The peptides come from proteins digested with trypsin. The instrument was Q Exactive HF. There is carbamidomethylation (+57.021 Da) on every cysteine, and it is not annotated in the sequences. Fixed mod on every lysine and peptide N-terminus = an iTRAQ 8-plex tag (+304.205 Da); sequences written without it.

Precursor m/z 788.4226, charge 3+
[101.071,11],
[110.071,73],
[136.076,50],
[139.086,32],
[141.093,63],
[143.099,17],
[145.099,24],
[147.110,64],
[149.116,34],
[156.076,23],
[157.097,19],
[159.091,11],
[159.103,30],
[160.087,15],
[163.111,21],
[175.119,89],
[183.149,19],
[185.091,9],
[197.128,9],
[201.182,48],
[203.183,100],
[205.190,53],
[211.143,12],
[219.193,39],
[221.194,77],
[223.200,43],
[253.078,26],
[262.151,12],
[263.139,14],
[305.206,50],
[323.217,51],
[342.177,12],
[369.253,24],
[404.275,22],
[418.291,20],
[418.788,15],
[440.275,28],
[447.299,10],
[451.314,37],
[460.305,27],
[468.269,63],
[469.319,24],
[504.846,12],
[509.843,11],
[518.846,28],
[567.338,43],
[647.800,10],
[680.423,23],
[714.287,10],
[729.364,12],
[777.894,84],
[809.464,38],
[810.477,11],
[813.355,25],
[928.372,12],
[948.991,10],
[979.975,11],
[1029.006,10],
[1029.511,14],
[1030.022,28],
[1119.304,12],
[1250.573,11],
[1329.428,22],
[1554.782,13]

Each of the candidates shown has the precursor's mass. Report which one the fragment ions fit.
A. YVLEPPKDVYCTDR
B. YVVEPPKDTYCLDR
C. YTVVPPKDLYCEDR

Answer: A

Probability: 0.99
Labelled peaks: 136.076 immonium Y | 175.119 y1 | 440.275 a1 | 468.269 b1 | 567.338 b2 | 680.423 b3 | 714.287 y5 | 729.364 y9++ | 777.894 y10++ | 809.464 b4 | 813.355 y6 | 928.372 y7 | 1554.782 y10